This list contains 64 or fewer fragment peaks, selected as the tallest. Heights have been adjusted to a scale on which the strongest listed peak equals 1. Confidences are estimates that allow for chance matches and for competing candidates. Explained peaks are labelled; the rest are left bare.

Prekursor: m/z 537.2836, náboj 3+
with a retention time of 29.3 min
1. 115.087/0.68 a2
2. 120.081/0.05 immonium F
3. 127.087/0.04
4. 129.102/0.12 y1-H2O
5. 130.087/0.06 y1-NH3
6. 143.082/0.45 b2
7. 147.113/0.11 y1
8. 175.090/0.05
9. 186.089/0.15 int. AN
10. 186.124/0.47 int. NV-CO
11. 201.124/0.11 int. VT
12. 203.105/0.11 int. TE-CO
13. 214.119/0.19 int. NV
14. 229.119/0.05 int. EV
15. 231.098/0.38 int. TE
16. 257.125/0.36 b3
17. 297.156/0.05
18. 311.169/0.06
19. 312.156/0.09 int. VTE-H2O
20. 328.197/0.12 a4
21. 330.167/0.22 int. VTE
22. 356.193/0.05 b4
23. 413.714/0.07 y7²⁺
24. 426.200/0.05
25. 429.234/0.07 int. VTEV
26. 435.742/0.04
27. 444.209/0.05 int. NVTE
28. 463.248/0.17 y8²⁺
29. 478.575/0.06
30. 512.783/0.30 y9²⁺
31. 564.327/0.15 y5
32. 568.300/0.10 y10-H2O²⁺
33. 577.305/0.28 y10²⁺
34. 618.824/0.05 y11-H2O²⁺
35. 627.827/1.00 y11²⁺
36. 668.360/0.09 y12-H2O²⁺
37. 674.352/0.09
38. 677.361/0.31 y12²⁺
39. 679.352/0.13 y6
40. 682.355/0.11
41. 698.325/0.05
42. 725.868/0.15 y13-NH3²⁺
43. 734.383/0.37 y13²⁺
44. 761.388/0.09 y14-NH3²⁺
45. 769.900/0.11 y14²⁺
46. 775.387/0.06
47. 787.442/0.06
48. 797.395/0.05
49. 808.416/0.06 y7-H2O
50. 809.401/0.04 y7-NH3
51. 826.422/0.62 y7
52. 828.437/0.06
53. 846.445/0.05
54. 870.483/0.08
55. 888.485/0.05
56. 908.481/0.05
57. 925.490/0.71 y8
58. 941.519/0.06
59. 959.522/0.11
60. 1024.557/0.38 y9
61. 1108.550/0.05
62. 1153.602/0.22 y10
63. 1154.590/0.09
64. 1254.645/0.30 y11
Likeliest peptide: AANVTEVVFDRGGFK - 0.99
Theoretical neutral mass: 1608.8260 Da | Explained intensity: 88% | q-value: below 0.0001 | From protein: Large ribosomal subunit protein uL18 (rplR, B2UQM6) | Position in protein: 87-101 | Taxon: Akkermansia muciniphila | Residues whose order the peaks leave open: R11-F14

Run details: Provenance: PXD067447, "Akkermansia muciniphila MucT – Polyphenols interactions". The sample is from Akkermansia muciniphila ATCC BAA-835. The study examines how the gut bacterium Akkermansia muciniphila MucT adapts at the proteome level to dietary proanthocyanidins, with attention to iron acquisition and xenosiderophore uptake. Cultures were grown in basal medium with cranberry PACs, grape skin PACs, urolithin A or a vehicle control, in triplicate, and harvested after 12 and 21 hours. Sample conditions: strain: MucT (ATCC BAA-835); material: cells; medium: basal medium; treatment: vehicle control; time: 21 h. The digestion used trypsin. The mass spectrometer used was Orbitrap Exploris 480, with HCD as the fragmentation method.